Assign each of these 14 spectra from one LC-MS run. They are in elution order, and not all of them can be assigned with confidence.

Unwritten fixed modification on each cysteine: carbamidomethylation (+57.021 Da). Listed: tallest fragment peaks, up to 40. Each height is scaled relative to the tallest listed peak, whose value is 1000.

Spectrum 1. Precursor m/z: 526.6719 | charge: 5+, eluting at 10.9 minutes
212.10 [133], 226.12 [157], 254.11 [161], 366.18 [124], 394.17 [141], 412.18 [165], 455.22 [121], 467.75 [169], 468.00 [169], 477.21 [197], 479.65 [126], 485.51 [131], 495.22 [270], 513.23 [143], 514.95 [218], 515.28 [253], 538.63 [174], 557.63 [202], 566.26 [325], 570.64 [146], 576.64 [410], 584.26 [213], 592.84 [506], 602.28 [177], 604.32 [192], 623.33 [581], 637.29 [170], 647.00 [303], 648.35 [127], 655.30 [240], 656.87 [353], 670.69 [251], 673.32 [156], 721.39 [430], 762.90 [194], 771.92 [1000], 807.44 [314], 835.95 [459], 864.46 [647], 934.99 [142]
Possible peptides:
- EAAGTTAAAGTGGATEQPPRHREHKK (90%)
Error: +4.3 ppm | Bond coverage: 9 of 25 | Protein: U4/U6.U5 tri-snRNP-associated protein 1 (SART1, O43290) | Order not fixed by the main ion series: E1-A7, A9-T11, P18-K26
Labelled peaks: y9++ 592.84; y10++ 656.87; y11++ 721.39; y12++ 771.92; y12+++ 514.95; y13++ 807.44; y13+++ 538.63; y14++ 835.95; y14+++ 557.63; y15++ 864.46; y15+++ 576.64; b7 602.28; b8 673.32; y10-NH3++ 648.35; b3-H2O 254.11; b5-H2O 412.18; b6-H2O 513.23; b8-H2O 655.30; int QP 226.12; y12+++ isotope 515.28

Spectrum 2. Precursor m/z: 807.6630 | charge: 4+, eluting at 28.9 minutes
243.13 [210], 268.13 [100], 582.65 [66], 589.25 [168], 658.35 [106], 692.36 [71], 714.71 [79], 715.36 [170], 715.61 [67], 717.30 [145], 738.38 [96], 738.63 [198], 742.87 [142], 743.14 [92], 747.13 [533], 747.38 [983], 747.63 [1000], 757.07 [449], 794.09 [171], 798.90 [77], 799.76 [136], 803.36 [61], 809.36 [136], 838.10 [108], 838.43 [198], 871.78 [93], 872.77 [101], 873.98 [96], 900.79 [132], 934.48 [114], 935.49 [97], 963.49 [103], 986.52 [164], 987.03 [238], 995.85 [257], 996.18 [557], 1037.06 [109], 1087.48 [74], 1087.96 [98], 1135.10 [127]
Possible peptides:
- LEPSTSTDQPVTPEPTSQATRGRTNRSSVK (90%)
Error: +1.6 ppm | Bond coverage: 11 of 29 | Protein: Mediator of DNA damage checkpoint protein 1 (MDC1, Q14676) | Order not fixed by the main ion series: L1-E2, P10-V11, P13-E14, P15-K30
Labelled peaks: y16+++ 582.65; y18++ 986.52; y19++ 1037.06; y21++ 1135.10; y21+++ 757.07; y22+++ 799.76; y23+++ 838.10; y24+++ 871.78; y25+++ 900.79; y26+++ 934.48; y27+++ 963.49; y28+++ 995.85; y28++++ 747.13; b2 243.13; y12-NH3++ 658.35; int PSTSTD 589.25; y28++++ isotope 747.38; y28++++ 2nd isotope 747.63; y23+++ isotope 838.43; y18++ isotope 987.03; y28+++ isotope 996.18

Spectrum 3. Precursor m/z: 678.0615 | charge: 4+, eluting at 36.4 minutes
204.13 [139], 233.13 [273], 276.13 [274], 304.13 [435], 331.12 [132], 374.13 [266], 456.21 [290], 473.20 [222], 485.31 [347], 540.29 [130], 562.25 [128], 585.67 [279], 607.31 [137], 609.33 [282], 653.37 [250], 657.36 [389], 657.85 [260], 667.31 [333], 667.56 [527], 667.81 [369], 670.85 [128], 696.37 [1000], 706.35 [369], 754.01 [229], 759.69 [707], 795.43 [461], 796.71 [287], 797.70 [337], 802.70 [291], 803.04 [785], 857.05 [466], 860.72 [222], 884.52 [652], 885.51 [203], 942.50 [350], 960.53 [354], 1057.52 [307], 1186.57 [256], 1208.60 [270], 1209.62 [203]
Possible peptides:
- (+43.01)-PYECGECGRAFNQHGHLIQHQK (90%)
Error: +3.1 ppm | Bond coverage: 7 of 21 | Protein: Zinc finger protein 250 (ZNF250, P15622) | Order not fixed by the main ion series: G5-H14, G15-L17, Q19-K22
Labelled peaks: y4 540.29; y5 653.37; y8 960.53; y18+++ 706.35; y19+++ 759.69; y20+++ 802.70; y21+++ 857.05; b2 304.13; a2 276.13; y20+++ isotope 803.04

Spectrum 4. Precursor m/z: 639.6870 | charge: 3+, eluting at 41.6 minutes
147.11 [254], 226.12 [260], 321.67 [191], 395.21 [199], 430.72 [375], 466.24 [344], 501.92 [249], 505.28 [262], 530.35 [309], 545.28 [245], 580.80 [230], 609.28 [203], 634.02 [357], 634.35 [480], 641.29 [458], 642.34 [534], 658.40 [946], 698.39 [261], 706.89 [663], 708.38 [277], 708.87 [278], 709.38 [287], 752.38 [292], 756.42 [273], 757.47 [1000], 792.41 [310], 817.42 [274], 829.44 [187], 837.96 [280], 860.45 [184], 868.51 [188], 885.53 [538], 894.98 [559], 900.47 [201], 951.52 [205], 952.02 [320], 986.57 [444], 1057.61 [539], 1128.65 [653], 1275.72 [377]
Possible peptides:
- KNYVHFAATQVQNRIK (99%)
Error: +0.6 ppm | Bond coverage: 14 of 15 | Protein: E3 ubiquitin-protein ligase TRIM33 (TRIM33, Q9UPN9) | Order not fixed by the main ion series: N13-R14
Labelled peaks: y1 147.11; y4 530.35; y5 658.40; y6 757.47; y7 885.53; y8 986.57; y9 1057.61; y10 1128.65; y11 1275.72; y12++ 706.89; y13++ 756.42; y14++ 837.96; y15++ 894.98; b4 505.28; b5 642.34; b5++ 321.67; b6++ 395.21; b7 860.45; b7++ 430.72; b8++ 466.24; b10++ 580.80; b14++ 829.44; y7-NH3 868.51; b2-NH3 226.12; p-NH3+++ 634.02; p-NH3+++ isotope 634.35

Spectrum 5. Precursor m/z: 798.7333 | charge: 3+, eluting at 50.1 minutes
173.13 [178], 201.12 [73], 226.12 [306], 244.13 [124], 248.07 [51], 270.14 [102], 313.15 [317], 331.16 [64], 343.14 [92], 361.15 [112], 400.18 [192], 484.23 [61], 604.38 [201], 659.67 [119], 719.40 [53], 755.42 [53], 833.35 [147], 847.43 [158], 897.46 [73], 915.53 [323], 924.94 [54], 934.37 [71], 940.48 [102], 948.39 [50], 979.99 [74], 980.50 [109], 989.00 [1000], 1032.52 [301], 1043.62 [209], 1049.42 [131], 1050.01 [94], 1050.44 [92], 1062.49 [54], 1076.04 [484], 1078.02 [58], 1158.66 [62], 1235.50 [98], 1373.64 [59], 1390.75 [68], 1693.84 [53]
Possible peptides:
- (+43.01)-SISSPSVSSETMDKPVDLSTRK (99%)
Error: +1.5 ppm | Bond coverage: 11 of 21 | Protein: E3 SUMO-protein ligase RanBP2 (RANBP2, P49792) | Order not fixed by the main ion series: S1-I2, S6-V7, S8-E10, T11-M12, P15-V16, L18-K22
Labelled peaks: y5 604.38; y6 719.40; y8 915.53; y9 1043.62; y10 1158.66; y12 1390.75; y15 1693.84; y15++ 847.43; y17++ 940.48; y18++ 989.00; y19++ 1032.52; y20++ 1076.04; b2 244.13; b3 331.16; y18-H2O++ 979.99; y18-NH3++ 980.50; b2-H2O 226.12; b3-H2O 313.15; b4-H2O 400.18; int IS-CO 173.13; int IS 201.12

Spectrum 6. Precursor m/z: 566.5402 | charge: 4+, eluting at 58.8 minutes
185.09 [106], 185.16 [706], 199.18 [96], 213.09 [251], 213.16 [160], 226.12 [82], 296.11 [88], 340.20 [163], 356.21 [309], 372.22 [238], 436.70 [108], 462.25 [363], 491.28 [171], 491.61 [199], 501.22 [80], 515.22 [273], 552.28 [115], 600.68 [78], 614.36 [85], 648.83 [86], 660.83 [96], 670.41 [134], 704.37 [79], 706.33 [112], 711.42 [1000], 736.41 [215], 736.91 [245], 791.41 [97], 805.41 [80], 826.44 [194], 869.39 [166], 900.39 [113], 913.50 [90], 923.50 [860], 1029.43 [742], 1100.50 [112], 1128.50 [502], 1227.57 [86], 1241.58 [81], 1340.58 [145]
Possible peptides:
- LVCYCRLFEVPDPNKPQK (90%)
Error: +1.2 ppm | Bond coverage: 7 of 17 | Protein: IQ motif and SEC7 domain-containing protein 1 (IQSEC1, Q6DN90) | Order not fixed by the main ion series: L1-V2, C3-E9, N14-K15, P16-K18
Labelled peaks: y3 372.22; y5 614.36; y6 711.42; y6++ 356.21; y7 826.44; y8 923.50; y8++ 462.25; b2 213.16; b9 1241.58; a2 185.16; int PD-CO 185.09; int PD 213.09; int PQ 226.12; int PNK 340.20; int PDPNK 552.28

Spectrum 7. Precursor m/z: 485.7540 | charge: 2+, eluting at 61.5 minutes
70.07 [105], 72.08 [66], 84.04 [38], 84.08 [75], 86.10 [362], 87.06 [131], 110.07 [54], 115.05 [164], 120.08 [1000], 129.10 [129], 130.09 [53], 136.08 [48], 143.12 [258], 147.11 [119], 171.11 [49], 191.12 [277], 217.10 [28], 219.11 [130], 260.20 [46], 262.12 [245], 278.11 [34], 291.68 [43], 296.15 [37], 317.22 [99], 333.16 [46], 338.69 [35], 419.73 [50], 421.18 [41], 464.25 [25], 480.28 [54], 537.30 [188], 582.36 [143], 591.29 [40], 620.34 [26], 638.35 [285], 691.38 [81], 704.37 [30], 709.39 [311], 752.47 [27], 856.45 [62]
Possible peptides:
- (+43.01)-AFATGYGLK (99%)
Error: +1.5 ppm | Bond coverage: 8 of 8 | Order not fixed by the main ion series: none
Labelled peaks: y1 147.11; y2 260.20; y3 317.22; y4 480.28; y5 537.30; y6 638.35; y7 709.39; y8 856.45; b1 115.05; b2 262.12; b3 333.16; y1-H2O 129.10; y1-NH3 130.09; y6-H2O 620.34; y7-H2O 691.38; y8-H2O++ 419.73; a1 87.06; int FA-CO 191.12; int FA 219.11; int GYG 278.11; immonium K-NH3 84.08; immonium L/I 86.10; immonium F 120.08; immonium Y 136.08
Another precursor seems to contribute: GLPDAHLGLPPGLAK/3 at m/z 485.95, with b2 171.11; y6 582.36; b6 591.29; b7 704.37; y8 752.47

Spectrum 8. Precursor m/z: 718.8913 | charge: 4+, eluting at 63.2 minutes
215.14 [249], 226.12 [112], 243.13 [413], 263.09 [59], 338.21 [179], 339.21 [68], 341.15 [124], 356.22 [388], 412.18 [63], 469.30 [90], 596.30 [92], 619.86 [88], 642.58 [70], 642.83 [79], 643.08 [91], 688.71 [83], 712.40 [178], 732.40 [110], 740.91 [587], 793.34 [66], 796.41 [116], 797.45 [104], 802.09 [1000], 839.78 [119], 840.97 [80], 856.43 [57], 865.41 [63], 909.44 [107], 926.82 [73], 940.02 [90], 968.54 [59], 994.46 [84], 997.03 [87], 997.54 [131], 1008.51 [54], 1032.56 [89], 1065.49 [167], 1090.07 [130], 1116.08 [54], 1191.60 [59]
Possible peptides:
- ELLLPQDAGGPTSLGGGAGGPLLAERNRR (90%)
Error: +1.6 ppm | Bond coverage: 13 of 28 | Protein: Zinc finger and BTB domain-containing protein 10 (ZBTB10, Q96DT7) | Order not fixed by the main ion series: E1-L2, P5-Q6, P11-T12, G16-A18, G19-R29
Labelled peaks: y11++ 619.86; y14++ 712.40; y15++ 740.91; y16++ 797.45; y17++ 840.97; y19++ 940.02; y20++ 968.54; y21++ 997.03; y22++ 1032.56; y22+++ 688.71; y23++ 1090.07; y25+++ 802.09; y26+++ 839.78; b2 243.13; b3 356.22; b4 469.30; y15-NH3++ 732.40; b3-H2O 338.21; a2 215.14; int PQ 226.12; int LPQ 339.21; int PQD 341.15; int PQDA 412.18; y21++ isotope 997.54

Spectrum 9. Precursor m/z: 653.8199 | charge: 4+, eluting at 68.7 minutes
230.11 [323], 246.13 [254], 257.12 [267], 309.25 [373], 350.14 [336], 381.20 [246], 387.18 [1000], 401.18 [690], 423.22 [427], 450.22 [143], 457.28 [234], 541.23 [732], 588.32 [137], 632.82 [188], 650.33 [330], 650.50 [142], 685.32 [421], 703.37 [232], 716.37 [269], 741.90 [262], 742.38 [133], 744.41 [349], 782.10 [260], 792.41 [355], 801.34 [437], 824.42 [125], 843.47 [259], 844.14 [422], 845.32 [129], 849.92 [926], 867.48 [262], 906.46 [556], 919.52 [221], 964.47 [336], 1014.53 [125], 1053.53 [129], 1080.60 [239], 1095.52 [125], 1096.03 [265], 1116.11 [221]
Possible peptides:
- SRHCPYLDTINRSVLDFDFEK (90%)
Error: +0.6 ppm | Bond coverage: 7 of 20 | Protein: Ubiquitin carboxyl-terminal hydrolase 39 (USP39, Q53GS9) | Order not fixed by the main ion series: S1-H3, P5-Y6, T9-D16, F17-D18, F19-K21
Labelled peaks: y3 423.22; y5 685.32; y13++ 792.41; y14++ 849.92; y15++ 906.46; b3 381.20; b4 541.23; b6 801.34; b6++ 401.18; b16++ 964.47; b18++ 1095.52; b18++ isotope 1096.03

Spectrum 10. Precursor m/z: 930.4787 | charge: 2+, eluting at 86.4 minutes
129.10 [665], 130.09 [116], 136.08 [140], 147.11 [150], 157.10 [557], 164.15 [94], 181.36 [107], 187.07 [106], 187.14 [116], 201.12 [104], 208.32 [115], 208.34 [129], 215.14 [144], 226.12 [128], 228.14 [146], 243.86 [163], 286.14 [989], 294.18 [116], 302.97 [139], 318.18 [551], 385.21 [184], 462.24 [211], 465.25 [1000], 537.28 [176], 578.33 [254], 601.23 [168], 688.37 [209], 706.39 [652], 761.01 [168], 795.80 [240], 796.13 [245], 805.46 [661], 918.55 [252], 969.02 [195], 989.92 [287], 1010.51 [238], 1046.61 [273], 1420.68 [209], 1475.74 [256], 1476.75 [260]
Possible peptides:
- (+43.01)-LEVGENEQIVQIFGNK (99%)
Error: +0.2 ppm | Bond coverage: 11 of 15 | Protein: AT-rich interactive domain-containing protein 4A (ARID4A, P29374) | Order not fixed by the main ion series: G4-E7, G14-N15
Labelled peaks: y1 147.11; y3 318.18; y4 465.25; y5 578.33; y6 706.39; y7 805.46; y8 918.55; y9 1046.61; y13 1475.74; b1 157.10; b2 286.14; b3 385.21; y1-NH3 130.09; a1 129.10; int GE 187.07; int VQ 228.14; y13 isotope 1476.75

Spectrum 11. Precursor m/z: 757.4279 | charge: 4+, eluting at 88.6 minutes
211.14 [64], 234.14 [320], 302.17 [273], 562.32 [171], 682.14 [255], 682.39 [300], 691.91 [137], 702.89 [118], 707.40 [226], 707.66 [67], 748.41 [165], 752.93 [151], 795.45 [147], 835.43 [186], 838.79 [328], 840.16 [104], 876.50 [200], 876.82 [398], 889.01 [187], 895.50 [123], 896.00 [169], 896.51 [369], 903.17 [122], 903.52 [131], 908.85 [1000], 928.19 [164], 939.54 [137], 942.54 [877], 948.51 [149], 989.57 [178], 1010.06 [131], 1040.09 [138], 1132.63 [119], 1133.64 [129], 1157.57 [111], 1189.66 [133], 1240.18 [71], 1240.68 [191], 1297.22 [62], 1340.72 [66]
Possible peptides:
- SITPLMLSGIIRRQPVSLDLSWTNISK at M+1 (65%)
- SITPLMLSGIIRRQ(+0.98)PVSLDLSWTNISK (25%)
The 1 Da shift has two readings: isotope or deamidation.
Protein: Lysine-specific demethylase 2B (KDM2B, Q8NHM5)
Labelled peaks for the first candidate: y2 234.14; y5 562.32; y6 748.41; y7 835.43; y8 948.51; y22+++ 838.79; y23+++ 876.50; y24+++ 908.85; y25+++ 942.54; b3 302.17; p-NH3++++ 752.93; int PL 211.14

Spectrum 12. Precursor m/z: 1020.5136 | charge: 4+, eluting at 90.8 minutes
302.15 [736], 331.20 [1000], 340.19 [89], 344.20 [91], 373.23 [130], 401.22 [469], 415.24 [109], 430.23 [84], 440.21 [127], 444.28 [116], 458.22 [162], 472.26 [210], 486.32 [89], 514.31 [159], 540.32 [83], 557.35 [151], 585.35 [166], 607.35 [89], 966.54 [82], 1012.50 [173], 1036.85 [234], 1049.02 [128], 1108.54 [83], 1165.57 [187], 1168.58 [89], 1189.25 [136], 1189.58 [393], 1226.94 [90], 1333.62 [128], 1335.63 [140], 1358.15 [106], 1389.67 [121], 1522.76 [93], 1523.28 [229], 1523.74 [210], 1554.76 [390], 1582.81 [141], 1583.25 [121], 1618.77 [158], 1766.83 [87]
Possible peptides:
- GIMVLAGDTLPIEVYCHLPVM(+15.99)CEDRNLPYVYIPSK (90%)
Error: +4.3 ppm | Bond coverage: 11 of 34 | Protein: H/ACA ribonucleoprotein complex subunit 2 (NHP2, Q9NX24) | Order not fixed by the main ion series: G1-M3, G7-L10, P11-V14, Y15-L18, P19-L27, P28-V30, P33-K35
Labelled peaks: y3 331.20; y4 444.28; y5 607.35; y8 966.54; y17++ 1049.02; y21++ 1335.63; y25++ 1554.76; y25+++ 1036.85; y29+++ 1165.57; y30+++ 1189.25; y31+++ 1226.94; b3 302.15; b4 401.22; b5 514.31; b6 585.35; y25-CH4SO++ 1522.76; a4 373.23; a6 557.35; int PIE 340.19; int IMV 344.20; int MVLA 415.24; y30+++ isotope 1189.58

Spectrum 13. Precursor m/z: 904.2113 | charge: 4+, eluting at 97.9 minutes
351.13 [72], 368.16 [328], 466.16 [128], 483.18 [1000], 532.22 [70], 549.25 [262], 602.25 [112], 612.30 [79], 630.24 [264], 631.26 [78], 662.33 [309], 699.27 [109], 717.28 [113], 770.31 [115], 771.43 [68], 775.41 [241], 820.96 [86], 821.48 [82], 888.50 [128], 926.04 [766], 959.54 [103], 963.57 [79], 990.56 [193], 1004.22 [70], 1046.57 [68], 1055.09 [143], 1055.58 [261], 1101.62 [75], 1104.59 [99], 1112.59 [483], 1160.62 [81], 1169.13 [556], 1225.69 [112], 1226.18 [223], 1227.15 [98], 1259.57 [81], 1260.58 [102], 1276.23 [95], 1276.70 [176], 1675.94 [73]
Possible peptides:
- (-17.03)-QQQDFSASSTTILDEEPIVNRGLAAALLLCQNK (99%)
Error: +1.9 ppm | Bond coverage: 16 of 32 | Protein: U4/U6.U5 tri-snRNP-associated protein 1 (SART1, O43290) | Order not fixed by the main ion series: Q1-Q3, F5-S6, A7-I12, P17-I18, N20-L23, C30-K33
Labelled peaks: y4 549.25; y5 662.33; y6 775.41; y7 888.50; y8 959.54; y10 1101.62; y14++ 771.43; y15++ 820.96; y17++ 926.04; y18++ 990.56; y19++ 1055.09; y20++ 1112.59; y21++ 1169.13; b3 368.16; b4 483.18; b6 717.28; y4-NH3 532.22; y19-NH3++ 1046.57; y21-NH3++ 1160.62; b3-NH3 351.13; b4-NH3 466.16; b6-H2O 699.27; b7-H2O 770.31; y19++ isotope 1055.58

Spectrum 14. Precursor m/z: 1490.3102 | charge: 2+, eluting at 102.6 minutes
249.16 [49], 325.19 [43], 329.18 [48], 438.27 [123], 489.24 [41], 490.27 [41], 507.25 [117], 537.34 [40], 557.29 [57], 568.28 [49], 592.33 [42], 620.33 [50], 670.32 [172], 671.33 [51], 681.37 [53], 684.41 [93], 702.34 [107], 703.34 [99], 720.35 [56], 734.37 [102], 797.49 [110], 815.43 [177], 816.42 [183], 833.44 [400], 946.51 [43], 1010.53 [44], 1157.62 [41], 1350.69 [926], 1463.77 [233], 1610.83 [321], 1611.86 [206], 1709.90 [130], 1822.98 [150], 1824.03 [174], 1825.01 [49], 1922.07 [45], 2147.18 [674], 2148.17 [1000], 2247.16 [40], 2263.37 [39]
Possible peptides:
- YIETLNVPGAVLVFLPGWNLIYTMQK (90%)
Error: +2.6 ppm | Bond coverage: 12 of 25 | Protein: ATP-dependent RNA helicase A (DHX9, Q08211) | Order not fixed by the main ion series: Y1-T4, P8-A10, P16-W18, N19-I21, Y22-K26
Labelled peaks: y5 670.32; y8 1010.53; y11 1350.69; y12 1463.77; y13 1610.83; y14 1709.90; y15 1822.98; y16 1922.07; y19 2147.18; b4 507.25; b5 620.33; b6 734.37; b7 833.44; b11 1157.62; b4-H2O 489.24; b7-H2O 815.43; b7-NH3 816.42; a2 249.16; a5 592.33; int VPGA 325.19; int TLN 329.18; int PGAVL 438.27; int PGAVLV 537.34; int PGWNL 568.28; int PGWNLI 681.37; y19 isotope 2148.17

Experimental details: Sample source (organism): Homo sapiens. Digestion of the proteins employed trypsin. Dissociation method: HCD.